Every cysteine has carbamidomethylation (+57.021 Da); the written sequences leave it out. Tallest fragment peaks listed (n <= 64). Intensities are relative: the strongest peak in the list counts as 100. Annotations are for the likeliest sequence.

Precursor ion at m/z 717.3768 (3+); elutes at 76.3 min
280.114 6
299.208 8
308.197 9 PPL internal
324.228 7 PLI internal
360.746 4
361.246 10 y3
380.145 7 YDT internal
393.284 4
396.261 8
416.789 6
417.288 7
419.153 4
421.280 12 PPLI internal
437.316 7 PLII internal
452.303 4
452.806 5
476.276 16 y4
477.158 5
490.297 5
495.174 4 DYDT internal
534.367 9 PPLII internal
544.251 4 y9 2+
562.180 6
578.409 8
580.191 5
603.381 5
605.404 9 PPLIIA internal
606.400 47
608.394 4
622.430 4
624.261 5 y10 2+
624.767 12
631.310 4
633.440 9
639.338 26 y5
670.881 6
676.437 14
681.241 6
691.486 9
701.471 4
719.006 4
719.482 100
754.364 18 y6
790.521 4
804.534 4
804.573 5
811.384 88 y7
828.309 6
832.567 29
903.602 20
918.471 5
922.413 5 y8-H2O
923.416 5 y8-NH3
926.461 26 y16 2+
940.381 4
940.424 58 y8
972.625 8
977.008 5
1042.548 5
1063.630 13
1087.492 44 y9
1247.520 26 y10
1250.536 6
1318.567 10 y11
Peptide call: AQVPPLIIACFEGDYDTIK 0.90
PTMs: only the fixed ones; Chemical formula: C98H152N22O30S; Monoisotopic mass: 2149.0765 Da; Mass error: +14.9 ppm; Explained intensity: 49%; Cleavages seen: 10 of 18; Neutral mass: 2149.109 Da

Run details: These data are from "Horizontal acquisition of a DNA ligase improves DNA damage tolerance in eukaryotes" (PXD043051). The sample under study is from Adineta vaga. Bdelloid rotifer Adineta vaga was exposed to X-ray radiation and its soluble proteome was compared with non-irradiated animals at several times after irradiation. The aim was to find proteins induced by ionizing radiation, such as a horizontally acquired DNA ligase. Sample conditions: material: whole animal soluble protein extract. The sample was digested using trypsin. Recorded on timsTOF Pro.